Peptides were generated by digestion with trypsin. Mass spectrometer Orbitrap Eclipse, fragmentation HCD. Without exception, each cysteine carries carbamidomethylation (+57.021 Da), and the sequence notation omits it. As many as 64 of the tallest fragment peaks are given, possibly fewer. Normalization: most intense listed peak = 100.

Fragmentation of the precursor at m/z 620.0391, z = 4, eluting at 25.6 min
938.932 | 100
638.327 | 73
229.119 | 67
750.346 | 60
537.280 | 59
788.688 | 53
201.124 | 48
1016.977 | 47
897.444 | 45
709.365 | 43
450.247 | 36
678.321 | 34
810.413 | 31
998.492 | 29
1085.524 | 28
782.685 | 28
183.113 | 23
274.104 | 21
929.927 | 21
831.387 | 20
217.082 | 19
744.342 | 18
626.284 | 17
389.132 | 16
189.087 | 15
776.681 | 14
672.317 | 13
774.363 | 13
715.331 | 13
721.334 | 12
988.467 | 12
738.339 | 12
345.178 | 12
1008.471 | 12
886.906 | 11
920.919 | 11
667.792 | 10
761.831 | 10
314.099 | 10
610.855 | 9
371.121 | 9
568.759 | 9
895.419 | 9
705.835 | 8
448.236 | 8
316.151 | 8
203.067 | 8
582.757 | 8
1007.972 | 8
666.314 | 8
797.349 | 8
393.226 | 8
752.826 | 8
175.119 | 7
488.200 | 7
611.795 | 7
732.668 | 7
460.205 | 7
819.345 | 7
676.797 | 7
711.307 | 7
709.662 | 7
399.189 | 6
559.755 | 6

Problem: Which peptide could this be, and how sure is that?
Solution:
1) IDSEGVSQNHTSHSTSTATSGFAR [0.99]

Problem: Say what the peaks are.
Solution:
175.119,y1
189.087,int. TS
201.124,a2
203.067,int. DS
217.082,int. SE
229.119,b2
274.104,int. SEG
316.151,b3
389.132,int. DSEG
393.226,y3
450.247,y4
537.280,y5
611.795,y12²⁺
638.327,y6
678.321,y20³⁺
705.835,y14²⁺
709.365,y7
721.334,y21³⁺
750.346,y22³⁺
774.363,y15²⁺
788.688,y23³⁺
810.413,y8
831.387,y16²⁺
886.906,y17-NH3²⁺
895.419,y17²⁺
897.444,y9
929.927,y18-H2O²⁺
938.932,y18²⁺
988.467,y19²⁺
998.492,y10
1007.972,y20-H2O²⁺
1008.471,y20-NH3²⁺
1016.977,y20²⁺
1085.524,y11

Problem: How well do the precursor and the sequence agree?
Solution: With a calculated m/z of 620.0376, the error comes to +2.3 ppm.

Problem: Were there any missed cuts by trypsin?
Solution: Missed cleavages: none.